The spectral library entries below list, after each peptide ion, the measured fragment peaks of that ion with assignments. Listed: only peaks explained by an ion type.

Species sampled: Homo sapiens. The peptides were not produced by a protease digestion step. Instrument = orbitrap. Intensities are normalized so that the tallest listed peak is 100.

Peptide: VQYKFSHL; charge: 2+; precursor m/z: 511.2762
120.081	99 (imm. F)
132.102	15 (y1)
136.076	60 (imm. Y)
211.108	51 (b2-NH3)
225.099	44 (internal SH)
228.135	74 (b2)
251.151	16 (y2-H2O)
269.162	100 (y2)
356.194	66 (y3)
372.168	25 (internal FSH)
500.263	30 (internal KFSH)
503.263	58 (y4)
631.358	57 (y5)
776.411	16 (y6-H2O)
794.420	80 (y6)
904.470	68 (y7-H2O)
905.456	59 (y7-NH3)
Confidence in the match: 99%